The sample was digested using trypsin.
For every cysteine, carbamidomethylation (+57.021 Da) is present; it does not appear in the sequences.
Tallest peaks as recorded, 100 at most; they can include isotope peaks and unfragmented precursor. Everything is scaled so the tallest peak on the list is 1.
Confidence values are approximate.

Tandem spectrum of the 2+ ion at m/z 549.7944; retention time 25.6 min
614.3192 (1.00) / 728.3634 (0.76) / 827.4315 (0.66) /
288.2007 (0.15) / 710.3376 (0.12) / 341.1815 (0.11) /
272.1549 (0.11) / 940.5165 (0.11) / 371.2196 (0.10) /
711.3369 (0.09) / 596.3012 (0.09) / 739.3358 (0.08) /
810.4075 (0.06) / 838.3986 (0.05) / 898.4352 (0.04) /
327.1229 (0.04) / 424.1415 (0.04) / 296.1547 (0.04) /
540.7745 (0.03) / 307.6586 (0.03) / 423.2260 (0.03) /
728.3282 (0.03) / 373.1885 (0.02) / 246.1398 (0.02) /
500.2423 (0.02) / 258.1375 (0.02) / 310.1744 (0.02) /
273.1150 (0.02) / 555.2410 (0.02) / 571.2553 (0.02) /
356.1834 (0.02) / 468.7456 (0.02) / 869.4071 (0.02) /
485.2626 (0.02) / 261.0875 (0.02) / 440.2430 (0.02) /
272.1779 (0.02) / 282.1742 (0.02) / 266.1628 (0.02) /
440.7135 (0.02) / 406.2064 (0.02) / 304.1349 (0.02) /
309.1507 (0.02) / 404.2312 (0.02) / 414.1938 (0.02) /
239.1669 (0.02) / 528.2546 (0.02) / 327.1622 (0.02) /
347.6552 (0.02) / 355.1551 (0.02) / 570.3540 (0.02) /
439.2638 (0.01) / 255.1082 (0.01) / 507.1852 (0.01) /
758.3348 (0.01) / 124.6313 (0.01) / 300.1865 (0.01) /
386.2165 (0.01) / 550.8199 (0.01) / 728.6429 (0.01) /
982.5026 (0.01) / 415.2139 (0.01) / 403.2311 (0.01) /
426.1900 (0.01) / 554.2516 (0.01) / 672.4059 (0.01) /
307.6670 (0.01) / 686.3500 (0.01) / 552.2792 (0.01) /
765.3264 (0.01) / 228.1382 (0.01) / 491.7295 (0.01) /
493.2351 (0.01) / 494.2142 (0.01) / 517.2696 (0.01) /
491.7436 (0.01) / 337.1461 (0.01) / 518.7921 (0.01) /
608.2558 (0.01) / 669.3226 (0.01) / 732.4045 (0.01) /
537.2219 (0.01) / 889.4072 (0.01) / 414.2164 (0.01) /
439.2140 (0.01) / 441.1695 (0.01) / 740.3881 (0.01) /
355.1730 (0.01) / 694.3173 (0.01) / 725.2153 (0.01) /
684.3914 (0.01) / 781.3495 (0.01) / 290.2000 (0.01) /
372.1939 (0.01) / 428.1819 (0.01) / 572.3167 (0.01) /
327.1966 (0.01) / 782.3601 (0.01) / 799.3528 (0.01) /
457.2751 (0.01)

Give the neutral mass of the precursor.
Mass (neutral) 1097.574 Da, computed as (m/z − 1.00728) × 2.

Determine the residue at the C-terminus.
Arginine, i.e. R.

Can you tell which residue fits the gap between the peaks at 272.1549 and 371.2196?
The gap is 99.0647, which matches valine (V), residue mass 99.0684.

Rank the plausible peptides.
1) SAIVNPNDLR [very high, 99%]

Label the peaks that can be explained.
288.2007: y2 +LR
403.2311: y3 +D
517.2696: y4 +N
614.3192: y5 +P
307.6670: y5^2+
728.3634: y6 +N
827.4315: y7 +V
414.2164: y7^2+
940.5165: y8 +I
272.1549: b3 +SAI
371.2196: b4 +V
485.2626: b5 +N
500.2423: y4-NH3
596.3012: y5-H2O
810.4075: y7-NH3
457.2751: a5
441.1695: internal NPND